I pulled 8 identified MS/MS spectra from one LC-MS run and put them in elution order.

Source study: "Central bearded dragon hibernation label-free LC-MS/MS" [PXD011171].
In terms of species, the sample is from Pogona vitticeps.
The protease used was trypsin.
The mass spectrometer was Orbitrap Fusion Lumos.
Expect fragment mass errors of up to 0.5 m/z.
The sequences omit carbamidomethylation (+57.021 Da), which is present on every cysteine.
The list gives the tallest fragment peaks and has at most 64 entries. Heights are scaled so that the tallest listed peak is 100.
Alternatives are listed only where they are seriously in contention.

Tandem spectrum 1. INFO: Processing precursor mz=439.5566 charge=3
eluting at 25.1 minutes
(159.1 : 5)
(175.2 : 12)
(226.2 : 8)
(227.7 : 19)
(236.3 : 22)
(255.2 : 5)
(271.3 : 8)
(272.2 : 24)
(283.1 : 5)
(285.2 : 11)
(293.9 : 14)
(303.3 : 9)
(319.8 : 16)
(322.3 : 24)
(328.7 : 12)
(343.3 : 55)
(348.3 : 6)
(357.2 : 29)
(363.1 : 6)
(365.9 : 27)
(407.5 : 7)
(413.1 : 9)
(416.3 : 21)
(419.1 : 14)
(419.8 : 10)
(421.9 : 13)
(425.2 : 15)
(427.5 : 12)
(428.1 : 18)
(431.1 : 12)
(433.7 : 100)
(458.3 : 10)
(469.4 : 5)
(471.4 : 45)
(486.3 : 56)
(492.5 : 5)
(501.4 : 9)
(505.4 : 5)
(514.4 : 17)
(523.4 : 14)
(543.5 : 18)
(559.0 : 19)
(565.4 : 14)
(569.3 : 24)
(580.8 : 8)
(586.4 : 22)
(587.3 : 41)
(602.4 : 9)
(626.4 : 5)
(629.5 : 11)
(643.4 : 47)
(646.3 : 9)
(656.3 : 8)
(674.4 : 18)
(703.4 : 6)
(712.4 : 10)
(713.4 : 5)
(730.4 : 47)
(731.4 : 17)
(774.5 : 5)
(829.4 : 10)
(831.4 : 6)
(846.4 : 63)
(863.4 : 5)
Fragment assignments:
precursor-H2O+++	433.7
b8+	846.4
b4+	486.3
y3+	343.3
y7+	730.4
y6+	643.4
y4+	471.4
b5+	587.3
b3+	357.2
y7++	365.9
y2+	272.2
b5-H2O+ or y5-NH3+	569.3
y6++	322.3
y5+	586.4
y4++	236.3
y8++	416.3
b6+	674.4
b10-H2O++	514.4
b10++	523.4
y1+	175.2
b6-H2O++	328.7
a4+	458.3
y11++	580.8
b6-H2O+	656.3
y8+	831.4
y6-NH3+	626.4
y2-NH3+	255.2
Candidates, best first: {"RAEETSGDKAPR": "99%"}

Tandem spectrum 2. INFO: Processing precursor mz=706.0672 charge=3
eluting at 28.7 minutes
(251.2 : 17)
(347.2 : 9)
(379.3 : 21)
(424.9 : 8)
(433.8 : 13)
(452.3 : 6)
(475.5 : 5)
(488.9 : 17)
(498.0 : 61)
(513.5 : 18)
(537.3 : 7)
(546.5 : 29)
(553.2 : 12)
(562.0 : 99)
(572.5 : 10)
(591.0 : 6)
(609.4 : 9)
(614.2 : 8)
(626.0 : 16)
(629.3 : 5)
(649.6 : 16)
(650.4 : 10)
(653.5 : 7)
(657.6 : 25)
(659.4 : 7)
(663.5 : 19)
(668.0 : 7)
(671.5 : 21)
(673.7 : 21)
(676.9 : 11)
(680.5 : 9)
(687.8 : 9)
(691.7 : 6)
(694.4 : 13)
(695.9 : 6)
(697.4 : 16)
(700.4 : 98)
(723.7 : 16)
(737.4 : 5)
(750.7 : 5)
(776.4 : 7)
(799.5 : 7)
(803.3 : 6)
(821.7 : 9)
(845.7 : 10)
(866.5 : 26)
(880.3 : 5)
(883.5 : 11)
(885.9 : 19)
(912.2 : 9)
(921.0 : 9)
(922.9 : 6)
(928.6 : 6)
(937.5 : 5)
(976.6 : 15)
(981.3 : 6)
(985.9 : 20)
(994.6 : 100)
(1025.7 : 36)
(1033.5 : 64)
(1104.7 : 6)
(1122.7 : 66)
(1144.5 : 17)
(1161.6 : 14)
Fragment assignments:
precursor-H2O+++	700.4
b8+	866.5
b6-NH3+	663.5
y13++	626.0
b8++	433.8
y17++	845.7
b6+	680.5
b19++	921.0
b19-H2O++	912.2
b7+	737.4
Candidates, best first: {"VLLTRPGEGGTGQPGPPLITR": "85%"}

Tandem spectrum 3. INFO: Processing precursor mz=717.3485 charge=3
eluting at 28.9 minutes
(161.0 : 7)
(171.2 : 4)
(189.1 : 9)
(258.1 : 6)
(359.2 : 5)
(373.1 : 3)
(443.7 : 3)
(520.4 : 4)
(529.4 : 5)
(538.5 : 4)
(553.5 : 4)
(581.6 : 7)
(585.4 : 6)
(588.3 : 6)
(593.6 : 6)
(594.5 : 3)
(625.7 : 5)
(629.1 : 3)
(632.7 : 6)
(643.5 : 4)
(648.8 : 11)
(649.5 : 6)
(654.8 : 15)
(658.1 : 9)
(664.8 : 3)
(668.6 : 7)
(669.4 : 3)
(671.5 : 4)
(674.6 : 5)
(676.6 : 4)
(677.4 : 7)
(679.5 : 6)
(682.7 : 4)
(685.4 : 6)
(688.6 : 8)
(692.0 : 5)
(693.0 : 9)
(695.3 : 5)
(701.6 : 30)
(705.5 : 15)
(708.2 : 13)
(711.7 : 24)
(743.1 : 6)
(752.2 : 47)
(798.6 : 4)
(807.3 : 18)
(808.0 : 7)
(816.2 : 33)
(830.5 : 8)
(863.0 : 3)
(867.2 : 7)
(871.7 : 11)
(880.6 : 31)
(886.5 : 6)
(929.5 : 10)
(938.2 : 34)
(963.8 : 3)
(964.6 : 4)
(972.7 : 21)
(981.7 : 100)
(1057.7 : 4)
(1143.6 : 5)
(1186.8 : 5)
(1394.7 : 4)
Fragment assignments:
y17++	981.7
y13++	752.2
y16++	938.2
y14++	816.2
y15++	880.6
y12++	701.6
precursor-H2O+++	711.7
y17-H2O++	972.7
y14-H2O++ or y14-NH3++	807.3
y17+++	654.8
y15-H2O++	871.7
y11-H2O++ or y17-H2O+++	648.8
y8+	929.5
y11++	658.1
b2+	189.1
y18+++	688.6
y7+	830.5
a2+	161.0
y5+	588.3
b3-H2O+	258.1
y10+	1186.8
y9++	529.4
y3+	359.2
y9+	1057.7
b9+	964.6
b2-H2O+	171.2
b4-H2O+	373.1
Candidates, best first: {"STSDEQTSQEQVNKTKSPR": "99%"}

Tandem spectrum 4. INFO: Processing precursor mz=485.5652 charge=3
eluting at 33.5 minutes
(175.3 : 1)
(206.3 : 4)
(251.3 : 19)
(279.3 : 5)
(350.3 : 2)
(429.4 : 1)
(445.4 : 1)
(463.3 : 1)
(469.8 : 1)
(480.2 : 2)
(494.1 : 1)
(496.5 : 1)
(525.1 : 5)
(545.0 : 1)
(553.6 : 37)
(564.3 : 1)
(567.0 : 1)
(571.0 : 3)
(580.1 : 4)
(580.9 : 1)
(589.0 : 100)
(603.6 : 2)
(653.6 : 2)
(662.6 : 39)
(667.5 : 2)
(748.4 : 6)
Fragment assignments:
y13++	589.0
y14++	662.6
y12++ or b12++	553.6
a2+	251.3
y8+	748.4
b2+	279.3
Candidates, best first: {"MFAGGSRPSTGGSSR": "99%"}

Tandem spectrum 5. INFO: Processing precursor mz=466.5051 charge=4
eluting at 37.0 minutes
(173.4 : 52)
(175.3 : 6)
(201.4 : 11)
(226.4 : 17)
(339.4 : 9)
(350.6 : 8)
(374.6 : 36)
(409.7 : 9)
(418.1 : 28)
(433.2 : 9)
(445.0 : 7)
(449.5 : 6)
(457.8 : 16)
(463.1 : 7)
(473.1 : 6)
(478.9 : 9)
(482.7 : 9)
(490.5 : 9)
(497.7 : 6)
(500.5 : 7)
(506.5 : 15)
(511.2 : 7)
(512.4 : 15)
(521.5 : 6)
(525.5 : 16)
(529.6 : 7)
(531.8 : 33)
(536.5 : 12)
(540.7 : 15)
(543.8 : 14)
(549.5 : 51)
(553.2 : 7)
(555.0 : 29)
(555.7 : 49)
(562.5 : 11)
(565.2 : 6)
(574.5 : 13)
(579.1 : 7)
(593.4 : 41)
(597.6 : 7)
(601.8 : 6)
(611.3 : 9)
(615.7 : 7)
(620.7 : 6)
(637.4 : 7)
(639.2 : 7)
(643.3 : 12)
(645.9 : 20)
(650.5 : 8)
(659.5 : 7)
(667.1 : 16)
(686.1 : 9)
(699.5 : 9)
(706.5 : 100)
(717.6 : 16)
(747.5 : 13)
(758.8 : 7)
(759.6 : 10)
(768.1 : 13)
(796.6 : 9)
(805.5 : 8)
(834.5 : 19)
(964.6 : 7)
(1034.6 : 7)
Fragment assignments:
a2+ or y3++	173.4
y15+++	531.8
y16+++	555.0
y13++	717.6
y12++	667.1
y14+++	512.4
y14++	768.1
y10++	574.5
y5+	562.5
b15++	759.6
y4+	433.2
y13+++	478.9
y6+	699.5
y15++	796.6
y9+	1034.6
Candidates, best first: {"SLAGTTGKIATYHESAKK": "99%"}

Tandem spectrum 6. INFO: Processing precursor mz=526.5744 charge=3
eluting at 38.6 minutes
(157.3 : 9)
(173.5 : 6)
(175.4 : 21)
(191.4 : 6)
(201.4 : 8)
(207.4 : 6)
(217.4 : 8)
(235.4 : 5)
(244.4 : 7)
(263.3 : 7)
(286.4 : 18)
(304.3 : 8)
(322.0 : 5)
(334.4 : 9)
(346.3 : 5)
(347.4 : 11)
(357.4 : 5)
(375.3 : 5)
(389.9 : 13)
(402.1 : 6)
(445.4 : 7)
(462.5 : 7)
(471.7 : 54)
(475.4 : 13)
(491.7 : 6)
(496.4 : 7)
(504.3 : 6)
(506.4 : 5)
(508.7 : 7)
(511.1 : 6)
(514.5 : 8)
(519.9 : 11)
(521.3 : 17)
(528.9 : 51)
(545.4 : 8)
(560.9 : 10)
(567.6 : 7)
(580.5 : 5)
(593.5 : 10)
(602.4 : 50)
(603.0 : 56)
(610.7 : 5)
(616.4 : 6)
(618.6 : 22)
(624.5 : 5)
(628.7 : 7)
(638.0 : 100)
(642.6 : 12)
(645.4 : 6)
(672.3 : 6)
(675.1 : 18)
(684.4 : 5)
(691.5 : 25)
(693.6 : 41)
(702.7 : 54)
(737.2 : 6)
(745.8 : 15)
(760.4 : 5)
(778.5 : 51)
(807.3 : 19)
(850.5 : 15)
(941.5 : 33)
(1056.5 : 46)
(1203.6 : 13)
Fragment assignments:
y11++	638.0
y12++ or b13++	702.7
y8++	471.7
y7+	778.5
y9++	528.9
y10++	602.4
y9+	1056.5
b13-H2O++ or y12-H2O++	693.6
y8+	941.5
y6+	691.5
y1+ or b2+	175.4
y13++	745.8
y10+	1203.6
y4+	475.4
y7++	389.9
y9-H2O++	519.9
y3+	347.4
y10-H2O++	593.5
y1-H2O+ or b2-H2O+	157.3
b3+	304.3
b11++	616.4
y10+++	402.1
b5-H2O+	504.3
b4+	375.3
y6++	346.3
Candidates, best first: {"SSEAFDYSSEKATR": "99%"}

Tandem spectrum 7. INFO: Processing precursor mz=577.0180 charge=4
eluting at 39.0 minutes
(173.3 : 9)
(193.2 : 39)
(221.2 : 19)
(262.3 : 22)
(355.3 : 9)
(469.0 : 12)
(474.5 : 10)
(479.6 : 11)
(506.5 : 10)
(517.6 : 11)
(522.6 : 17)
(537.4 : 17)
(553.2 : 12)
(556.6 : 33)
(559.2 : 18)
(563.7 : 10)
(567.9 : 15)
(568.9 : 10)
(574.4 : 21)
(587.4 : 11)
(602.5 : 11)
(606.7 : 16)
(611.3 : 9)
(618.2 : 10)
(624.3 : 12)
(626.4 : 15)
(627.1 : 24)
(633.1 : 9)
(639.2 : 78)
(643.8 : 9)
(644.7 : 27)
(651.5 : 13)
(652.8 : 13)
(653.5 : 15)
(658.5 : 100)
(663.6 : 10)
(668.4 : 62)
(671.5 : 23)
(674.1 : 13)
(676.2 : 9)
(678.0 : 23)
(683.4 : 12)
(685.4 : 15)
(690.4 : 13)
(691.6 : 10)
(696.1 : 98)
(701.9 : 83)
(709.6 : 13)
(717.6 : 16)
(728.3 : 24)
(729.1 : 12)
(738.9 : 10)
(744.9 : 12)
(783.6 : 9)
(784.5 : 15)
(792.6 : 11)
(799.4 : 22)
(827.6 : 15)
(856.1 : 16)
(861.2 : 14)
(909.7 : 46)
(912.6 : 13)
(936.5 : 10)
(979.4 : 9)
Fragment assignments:
y19+++	696.1
y17+++	639.2
y6+	668.4
y16++	909.7
a2+	193.2
y2+	262.3
y7+	799.4
b2+	221.2
b13++	685.4
y15++	861.2
y11++ or y6-NH3+	651.5
y8++	469.0
y14++	792.6
y8+	936.5
Candidates, best first: {"GYLGPPHQGPPMHHMPGHDSR": "99%"}

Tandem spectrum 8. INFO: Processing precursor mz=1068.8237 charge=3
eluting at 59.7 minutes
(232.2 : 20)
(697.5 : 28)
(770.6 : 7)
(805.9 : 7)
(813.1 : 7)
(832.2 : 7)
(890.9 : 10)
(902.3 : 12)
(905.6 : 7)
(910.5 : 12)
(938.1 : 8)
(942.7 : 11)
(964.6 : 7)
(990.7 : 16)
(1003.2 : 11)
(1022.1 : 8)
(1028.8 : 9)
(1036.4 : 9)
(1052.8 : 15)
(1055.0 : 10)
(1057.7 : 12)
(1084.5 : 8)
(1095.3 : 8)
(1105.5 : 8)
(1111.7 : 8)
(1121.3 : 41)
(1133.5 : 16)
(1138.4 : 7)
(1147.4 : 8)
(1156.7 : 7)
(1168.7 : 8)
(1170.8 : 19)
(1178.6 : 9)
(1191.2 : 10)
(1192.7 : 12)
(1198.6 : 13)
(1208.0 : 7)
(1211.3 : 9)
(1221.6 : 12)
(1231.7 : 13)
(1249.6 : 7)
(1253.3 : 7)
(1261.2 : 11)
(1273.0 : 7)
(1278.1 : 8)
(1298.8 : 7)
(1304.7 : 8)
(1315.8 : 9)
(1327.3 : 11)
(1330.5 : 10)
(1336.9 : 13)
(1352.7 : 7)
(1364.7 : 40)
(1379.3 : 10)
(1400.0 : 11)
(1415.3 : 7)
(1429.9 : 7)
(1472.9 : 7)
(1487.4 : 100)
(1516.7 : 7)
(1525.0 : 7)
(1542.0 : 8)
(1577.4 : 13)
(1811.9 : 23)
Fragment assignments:
b28++	1487.4
b21++	1121.3
y13++	697.5
b17+	1811.9
y2+	232.2
b25++	1336.9
b11+	1198.6
y17++	890.9
y26++	1379.3
b10+	1084.5
y12-H2O+	1304.7
b27++	1429.9
y9+	964.6
Candidates, best first: {"SRGFGFITFANPENASDAMRAMNGESVDGR": "90%"}